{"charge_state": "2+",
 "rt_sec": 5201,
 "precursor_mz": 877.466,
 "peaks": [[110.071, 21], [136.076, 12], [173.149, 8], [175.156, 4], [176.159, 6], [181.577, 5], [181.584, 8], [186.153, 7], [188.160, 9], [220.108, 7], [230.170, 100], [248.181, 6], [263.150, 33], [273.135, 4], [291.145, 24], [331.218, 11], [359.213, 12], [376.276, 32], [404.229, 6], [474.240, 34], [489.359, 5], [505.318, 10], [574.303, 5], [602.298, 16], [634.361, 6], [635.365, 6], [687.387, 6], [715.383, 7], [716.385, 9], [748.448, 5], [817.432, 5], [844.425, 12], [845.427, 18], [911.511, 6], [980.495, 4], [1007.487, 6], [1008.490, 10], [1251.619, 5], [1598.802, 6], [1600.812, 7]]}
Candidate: (+229.16)-EDQLEYLEEK(+229.16)
Confidence: very high
Mods: a TMT 6/10/11-plex tag on the N-terminus and a TMT 6/10/11-plex tag on K10; Elemental formula: C72[13C]8H126N14[15N]2O27; Bond coverage: 9 of 9; Species: Plasmodium falciparum; Order not shown by the fragments: none
Explained peaks:
| m/z | ion |
|---|---|
| 136.08 | immonium Y |
| 230.17 | cleaved tag |
| 331.22 | a1 |
| 359.21 | b1 |
| 376.28 | y1 |
| 474.24 | b2 |
| 505.32 | y2 |
| 574.30 | a3 |
| 602.30 | b3 |
| 634.36 | y3 |
| 687.39 | a4 |
| 715.38 | b4 |
| 844.43 | b5 |
| 1007.49 | b6 |

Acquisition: Sample: Plasmodium falciparum 3D7. Protease used: trypsin. Mass spectrometer: Orbitrap Eclipse. Fragmentation method: HCD.